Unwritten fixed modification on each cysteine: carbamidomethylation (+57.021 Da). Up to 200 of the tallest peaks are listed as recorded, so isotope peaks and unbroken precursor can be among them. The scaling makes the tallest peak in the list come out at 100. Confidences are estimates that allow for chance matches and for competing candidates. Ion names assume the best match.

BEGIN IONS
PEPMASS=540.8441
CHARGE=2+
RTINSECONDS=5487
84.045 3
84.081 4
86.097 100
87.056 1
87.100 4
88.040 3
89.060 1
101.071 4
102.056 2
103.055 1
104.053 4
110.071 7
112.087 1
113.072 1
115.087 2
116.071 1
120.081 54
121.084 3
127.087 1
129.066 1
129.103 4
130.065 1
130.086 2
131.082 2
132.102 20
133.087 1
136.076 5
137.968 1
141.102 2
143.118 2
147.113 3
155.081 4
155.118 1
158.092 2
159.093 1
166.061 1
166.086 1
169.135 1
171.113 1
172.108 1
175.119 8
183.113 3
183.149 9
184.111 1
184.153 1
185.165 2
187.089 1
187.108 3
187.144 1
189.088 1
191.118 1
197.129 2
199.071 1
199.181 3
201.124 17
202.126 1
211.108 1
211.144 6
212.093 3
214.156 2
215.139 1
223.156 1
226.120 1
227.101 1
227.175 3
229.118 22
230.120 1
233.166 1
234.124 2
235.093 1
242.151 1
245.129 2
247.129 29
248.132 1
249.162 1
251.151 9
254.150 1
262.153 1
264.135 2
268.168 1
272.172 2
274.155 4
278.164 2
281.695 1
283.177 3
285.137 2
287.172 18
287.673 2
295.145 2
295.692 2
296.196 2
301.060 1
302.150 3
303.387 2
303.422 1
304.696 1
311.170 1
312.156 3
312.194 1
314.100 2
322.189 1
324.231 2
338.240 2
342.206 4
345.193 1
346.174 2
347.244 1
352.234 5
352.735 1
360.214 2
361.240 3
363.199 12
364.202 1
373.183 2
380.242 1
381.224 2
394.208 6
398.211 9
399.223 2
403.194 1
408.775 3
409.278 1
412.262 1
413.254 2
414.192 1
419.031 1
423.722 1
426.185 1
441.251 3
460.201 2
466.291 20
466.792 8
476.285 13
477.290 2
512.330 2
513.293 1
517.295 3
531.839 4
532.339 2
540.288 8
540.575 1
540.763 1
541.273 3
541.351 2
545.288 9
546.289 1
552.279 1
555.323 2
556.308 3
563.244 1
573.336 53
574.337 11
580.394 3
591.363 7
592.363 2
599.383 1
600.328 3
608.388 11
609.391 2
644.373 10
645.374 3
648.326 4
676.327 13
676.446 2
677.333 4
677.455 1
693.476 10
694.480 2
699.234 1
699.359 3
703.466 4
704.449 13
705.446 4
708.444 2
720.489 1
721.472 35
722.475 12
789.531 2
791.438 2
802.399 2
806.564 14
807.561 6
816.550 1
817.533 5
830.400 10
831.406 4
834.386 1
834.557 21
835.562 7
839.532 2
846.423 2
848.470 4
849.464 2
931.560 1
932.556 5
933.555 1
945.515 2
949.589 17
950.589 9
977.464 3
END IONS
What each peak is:
y1	132.102
y2	247.129
y3	360.214
y7	839.532
b2	242.151
b5	608.388
b5 2+	304.696
b6	721.472
b6 2+	361.240
b7	834.557
b8	949.589
y2-H2O	229.118
y3-H2O	342.206
b3-H2O	380.242
b3-NH3	381.224
b5-NH3	591.363
b5-H2O 2+	295.692
b6-H2O	703.466
b6-NH3	704.449
b6-H2O 2+	352.234
b7-H2O	816.550
b7-NH3	817.533
b7-H2O 2+	408.775
b8-NH3	932.556
b8-H2O 2+	466.291
a1	101.071
a2	214.156
a5	580.394
a6	693.476
a7	806.564
precursor-H2O 2+	531.839
internal PL-CO	183.149
internal LL-CO	199.181
internal PL	211.144
internal LL	227.175
internal PLL	324.231
immonium Q-NH3	84.045
immonium L/I	86.097
immonium D	88.040
immonium R-NH3	112.087
immonium L/I isotope	87.100
internal PL-CO isotope	184.153
y2-H2O isotope	230.120
y2 isotope	248.132
b6-H2O 2+ isotope	352.735
b7-H2O 2+ isotope	409.278
b8-H2O 2+ isotope	466.792
precursor-H2O 2+ isotope	532.339
b5-NH3 isotope	592.363
b5 isotope	609.391
a6 isotope	694.480
b6 isotope	722.475
a7 isotope	807.561
b7 isotope	835.562
b8-NH3 isotope	933.555
b8 isotope	950.589
Proposed sequence: QLRPLLLDL 98%
Elemental formula: C50H89N13O13
Calculated mass: 1079.6703 Da
Error: +3.1 ppm
Matched intensity: 48%
Bond coverage: 5 of 8
Taxon: Homo sapiens
Observed mass: 1079.674 Da
Specificity: one end was not made by the enzyme
Residues the ladder does not order: Q1-L2, R3-L5

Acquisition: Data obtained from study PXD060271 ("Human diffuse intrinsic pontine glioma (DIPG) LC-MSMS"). Origin (species): Homo sapiens. The study examines how H3.3K27M oncohistones drive CREB5/ID1 expression to sustain stem-like states in diffuse intrinsic pontine glioma (DIPG) cells, and how CREB5 works with the chromatin remodeler BRG1. This dataset is an anti-Flag immunoprecipitation mass spectrometry experiment in DIPG cells, comparing a Flag-tagged bait with an empty vector control. The sample: material: cells; extract: anti-Flag immunoprecipitation. enzyme=trypsin. Tandem mass spectra were obtained on Q Exactive HF by means of HCD fragmentation.